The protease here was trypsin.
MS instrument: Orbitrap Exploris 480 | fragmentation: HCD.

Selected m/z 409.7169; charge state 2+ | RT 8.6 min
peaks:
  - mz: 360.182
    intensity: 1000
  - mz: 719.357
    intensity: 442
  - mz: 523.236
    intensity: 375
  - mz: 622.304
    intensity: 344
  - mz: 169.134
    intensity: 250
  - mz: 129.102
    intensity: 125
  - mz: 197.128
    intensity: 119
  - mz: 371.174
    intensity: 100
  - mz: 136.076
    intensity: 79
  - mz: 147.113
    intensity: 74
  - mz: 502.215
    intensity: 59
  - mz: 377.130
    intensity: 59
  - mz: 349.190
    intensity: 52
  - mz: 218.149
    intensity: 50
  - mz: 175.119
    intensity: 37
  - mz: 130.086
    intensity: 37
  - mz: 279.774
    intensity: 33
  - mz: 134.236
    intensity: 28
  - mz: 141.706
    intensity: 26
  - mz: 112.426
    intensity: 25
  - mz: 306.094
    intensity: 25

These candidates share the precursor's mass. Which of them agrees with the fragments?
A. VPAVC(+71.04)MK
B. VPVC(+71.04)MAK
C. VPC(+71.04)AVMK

Result: B, VPVC(+71.04)MAK. Matches (b and y ions) = 5 for A, 8 for B and 6 for C.

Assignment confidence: 0.90
Peak assignments: 129.102 y1-H2O, 130.086 y1-NH3, 147.113 y1, 169.134 a2, 197.128 b2, 218.149 y2, 306.094 int(C(+71.04)M), 349.190 y3, 360.182 y6²⁺, 371.174 int(PVC(+71.04)), 377.130 int(C(+71.04)MA), 502.215 int(PVC(+71.04)M), 523.236 y4, 622.304 y5, 719.357 y6